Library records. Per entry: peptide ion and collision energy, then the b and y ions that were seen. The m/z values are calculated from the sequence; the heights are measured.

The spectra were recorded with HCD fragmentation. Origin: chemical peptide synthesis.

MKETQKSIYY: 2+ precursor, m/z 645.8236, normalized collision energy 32
productMz = 182.081; height = 440; ion = y1
productMz = 260.143; height = 400; ion = b2
productMz = 345.145; height = 999; ion = y2
productMz = 389.185; height = 390; ion = b3
productMz = 417.213; height = 70; ion = b7^2
productMz = 473.755; height = 120; ion = b8^2
productMz = 490.233; height = 120; ion = b4
productMz = 555.287; height = 180; ion = b9^2
productMz = 580.303; height = 270; ion = y9^2
productMz = 618.292; height = 190; ion = b5
productMz = 673.356; height = 240; ion = y5
productMz = 746.387; height = 210; ion = b6
productMz = 801.414; height = 50; ion = y6
productMz = 833.419; height = 190; ion = b7
productMz = 902.462; height = 220; ion = y7
productMz = 946.503; height = 529; ion = b8
productMz = 1031.504; height = 340; ion = y8
productMz = 1109.566; height = 150; ion = b9
productMz = 1159.599; height = 110; ion = y9

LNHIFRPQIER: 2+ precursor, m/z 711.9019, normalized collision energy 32
productMz = 175.119; height = 999; ion = y1
productMz = 304.162; height = 80; ion = y2
productMz = 365.193; height = 639; ion = b3
productMz = 478.277; height = 160; ion = b4
productMz = 503.783; height = 40; ion = b8^2
productMz = 598.338; height = 240; ion = y9^2
productMz = 625.346; height = 200; ion = b5
productMz = 642.357; height = 440; ion = y5
productMz = 655.360; height = 80; ion = y10^2
productMz = 781.447; height = 320; ion = b6
productMz = 945.526; height = 80; ion = y7
productMz = 1248.685; height = 480; ion = b10

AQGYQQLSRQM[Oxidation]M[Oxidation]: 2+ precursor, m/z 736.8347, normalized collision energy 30
productMz = 166.053; height = 230; ion = y1
productMz = 200.103; height = 829; ion = b2
productMz = 257.124; height = 699; ion = b3
productMz = 313.089; height = 260; ion = y2
productMz = 420.188; height = 240; ion = b4
productMz = 441.147; height = 90; ion = y3
productMz = 527.244; height = 70; ion = y8^2
productMz = 548.246; height = 140; ion = b5
productMz = 597.248; height = 380; ion = y4
productMz = 637.287; height = 120; ion = y10^2
productMz = 676.305; height = 100; ion = b6
productMz = 684.280; height = 999; ion = y5
productMz = 701.316; height = 80; ion = y11^2
productMz = 789.389; height = 100; ion = b7
productMz = 797.364; height = 609; ion = y6
productMz = 925.423; height = 649; ion = y7
productMz = 1032.522; height = 190; ion = b9
productMz = 1053.482; height = 470; ion = y8
productMz = 1160.581; height = 120; ion = b10
productMz = 1273.566; height = 619; ion = y10

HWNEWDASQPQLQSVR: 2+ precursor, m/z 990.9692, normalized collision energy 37
productMz = 175.119; height = 290; ion = y1
productMz = 274.187; height = 30; ion = y2
productMz = 324.146; height = 999; ion = b2
productMz = 361.219; height = 90; ion = y3
productMz = 438.188; height = 90; ion = b3
productMz = 489.278; height = 80; ion = y4
productMz = 567.231; height = 210; ion = b4
productMz = 602.362; height = 90; ion = y5
productMz = 730.421; height = 50; ion = y6
productMz = 753.310; height = 40; ion = b5
productMz = 827.473; height = 579; ion = y7
productMz = 868.337; height = 80; ion = b6
productMz = 955.532; height = 80; ion = y8
productMz = 1042.564; height = 260; ion = y9
productMz = 1113.601; height = 669; ion = y10
productMz = 1154.465; height = 30; ion = b9
productMz = 1228.628; height = 320; ion = y11
productMz = 1414.707; height = 250; ion = y12
productMz = 1543.750; height = 110; ion = y13
productMz = 1657.793; height = 260; ion = y14
productMz = 1843.872; height = 80; ion = y15

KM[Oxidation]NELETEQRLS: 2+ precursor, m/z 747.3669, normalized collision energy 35
productMz = 106.050; height = 87; ion = y1
productMz = 276.138; height = 239; ion = b2
productMz = 375.235; height = 195; ion = y3
productMz = 503.294; height = 760; ion = y4
productMz = 519.223; height = 65; ion = b4
productMz = 632.336; height = 304; ion = y5
productMz = 638.304; height = 130; ion = b10^2
productMz = 694.846; height = 43; ion = b11^2
productMz = 733.384; height = 890; ion = y6
productMz = 761.350; height = 43; ion = b6
productMz = 862.427; height = 999; ion = y7
productMz = 975.511; height = 868; ion = y8
productMz = 1104.553; height = 391; ion = y9
productMz = 1218.596; height = 847; ion = y10
productMz = 1275.600; height = 65; ion = b10
productMz = 1365.631; height = 109; ion = y11

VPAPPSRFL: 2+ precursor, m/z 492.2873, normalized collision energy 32
productMz = 197.128; height = 130; ion = b2
productMz = 268.166; height = 50; ion = b3
productMz = 310.182; height = 40; ion = y5^2
productMz = 358.708; height = 999; ion = y6^2
productMz = 442.753; height = 60; ion = y8^2
productMz = 522.303; height = 20; ion = y4
productMz = 619.356; height = 310; ion = y5
productMz = 716.409; height = 519; ion = y6
productMz = 787.446; height = 290; ion = y7
productMz = 884.499; height = 90; ion = y8

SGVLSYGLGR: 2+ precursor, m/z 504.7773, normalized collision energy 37
productMz = 145.061; height = 80; ion = b2
productMz = 175.119; height = 100; ion = y1
productMz = 232.140; height = 50; ion = y2
productMz = 244.129; height = 390; ion = b3
productMz = 345.224; height = 40; ion = y3
productMz = 357.213; height = 10; ion = b4
productMz = 402.246; height = 260; ion = y4
productMz = 565.309; height = 360; ion = y5
productMz = 652.341; height = 999; ion = y6
productMz = 765.425; height = 679; ion = y7
productMz = 864.494; height = 30; ion = y8
productMz = 921.515; height = 10; ion = y9

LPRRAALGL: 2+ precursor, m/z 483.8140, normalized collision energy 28
productMz = 132.102; height = 30; ion = y1
productMz = 189.123; height = 90; ion = y2
productMz = 262.177; height = 20; ion = b4^2
productMz = 297.695; height = 20; ion = b5^2
productMz = 302.207; height = 20; ion = y3
productMz = 333.214; height = 20; ion = b6^2
productMz = 367.245; height = 50; ion = b3
productMz = 378.746; height = 30; ion = y7^2
productMz = 389.756; height = 40; ion = b7^2
productMz = 418.267; height = 40; ion = b8^2
productMz = 427.272; height = 999; ion = y8^2
productMz = 600.383; height = 20; ion = y6

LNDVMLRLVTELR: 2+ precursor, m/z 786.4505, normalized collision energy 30
productMz = 175.119; height = 200; ion = y1
productMz = 288.203; height = 999; ion = y2
productMz = 615.374; height = 799; ion = y10^2
productMz = 1284.698; height = 599; ion = b11

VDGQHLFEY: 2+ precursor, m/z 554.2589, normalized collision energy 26
productMz = 182.081; height = 929; ion = y1
productMz = 215.103; height = 310; ion = b2
productMz = 272.124; height = 20; ion = b3
productMz = 311.124; height = 120; ion = y2
productMz = 325.666; height = 10; ion = b6^2
productMz = 399.201; height = 40; ion = b7^2
productMz = 400.183; height = 20; ion = b4
productMz = 447.211; height = 20; ion = y7^2
productMz = 458.192; height = 40; ion = y3
productMz = 463.722; height = 200; ion = b8^2
productMz = 504.725; height = 10; ion = y8^2
productMz = 537.242; height = 110; ion = b5
productMz = 571.276; height = 10; ion = y4
productMz = 650.326; height = 300; ion = b6
productMz = 708.335; height = 70; ion = y5
productMz = 797.394; height = 559; ion = b7
productMz = 836.394; height = 10; ion = y6
productMz = 893.415; height = 390; ion = y7
productMz = 926.437; height = 999; ion = b8
productMz = 1008.442; height = 470; ion = y8

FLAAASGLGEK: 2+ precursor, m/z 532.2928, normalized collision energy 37
productMz = 147.113; height = 150; ion = y1
productMz = 261.160; height = 999; ion = b2
productMz = 276.155; height = 100; ion = y2
productMz = 332.197; height = 250; ion = b3
productMz = 333.177; height = 679; ion = y3
productMz = 403.234; height = 20; ion = b4
productMz = 446.261; height = 180; ion = y4
productMz = 503.282; height = 270; ion = y5
productMz = 590.314; height = 380; ion = y6
productMz = 661.352; height = 340; ion = y7
productMz = 732.389; height = 350; ion = y8
productMz = 803.426; height = 809; ion = y9
productMz = 916.510; height = 70; ion = y10

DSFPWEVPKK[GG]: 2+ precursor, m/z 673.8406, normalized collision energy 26
productMz = 203.066; height = 20; ion = b2
productMz = 261.156; height = 30; ion = y1
productMz = 350.135; height = 20; ion = b3
productMz = 389.251; height = 10; ion = y2
productMz = 447.187; height = 20; ion = b4
productMz = 450.751; height = 20; ion = y6^2
productMz = 486.303; height = 250; ion = y3
productMz = 499.277; height = 999; ion = y7^2
productMz = 572.811; height = 180; ion = y8^2
productMz = 585.372; height = 100; ion = y4
productMz = 714.414; height = 110; ion = y5
productMz = 762.309; height = 30; ion = b6
productMz = 861.378; height = 30; ion = b7
productMz = 900.494; height = 80; ion = y6
productMz = 997.547; height = 280; ion = y7

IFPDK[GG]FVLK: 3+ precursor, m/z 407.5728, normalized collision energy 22
productMz = 147.113; height = 40; ion = y1
productMz = 260.197; height = 40; ion = y2
productMz = 261.160; height = 130; ion = b2
productMz = 359.265; height = 10; ion = y3
productMz = 480.779; height = 999; ion = y7^2
productMz = 506.334; height = 20; ion = y4
productMz = 554.313; height = 110; ion = y8^2
productMz = 748.472; height = 20; ion = y5
productMz = 863.499; height = 30; ion = y6